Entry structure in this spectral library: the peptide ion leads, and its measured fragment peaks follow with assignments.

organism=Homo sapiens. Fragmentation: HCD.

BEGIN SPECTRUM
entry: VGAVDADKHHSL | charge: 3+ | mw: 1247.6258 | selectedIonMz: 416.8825
(101.071,9%)
(110.072,26%) imm(H)
(113.108,49%)
(114.111,100%)
(117.115,66%)
(121.122,71%)
(129.066,8%)
(129.103,12%) a2
(141.102,6%)
(143.109,7%)
(143.118,16%)
(145.101,5%)
(157.098,22%) b2
(163.111,7%)
(171.113,5%)
(175.119,6%)
(183.113,6%)
(201.184,39%)
(205.191,16%)
(215.103,12%)
(219.134,9%) y2
(219.194,28%)
(223.201,9%)
(228.135,9%) b3
(231.124,11%)
(275.125,6%)
(323.223,16%)
(338.182,7%) y3-18
(356.193,19%) y3
(404.209,5%) y7^2
(404.281,8%)
(407.268,12%)
(421.780,15%)
(451.318,7%)
(452.226,11%) int. ADKH
(452.722,8%) y8-18^2
(461.722,12%) y8^2
(462.310,19%)
(471.316,39%)
(493.252,13%) y4
(502.254,7%) y9-18^2
(511.256,12%) y9^2
(514.328,13%)
(518.746,6%)
(540.350,9%)
(542.364,8%)
(543.362,14%)
(549.245,10%)
(549.356,14%)
(551.368,12%)
(552.368,22%)
(566.281,10%) y11-18^2
(575.287,20%) y11^2
(619.405,10%)
(621.348,10%) y5
(676.318,7%)
(689.426,5%)
(704.312,6%)
(736.375,7%) y6
(776.367,14%)
(807.415,9%) y7
(904.430,8%) y8-18
(922.439,23%) y8
(941.619,8%)
END SPECTRUM
Reliability: 0.99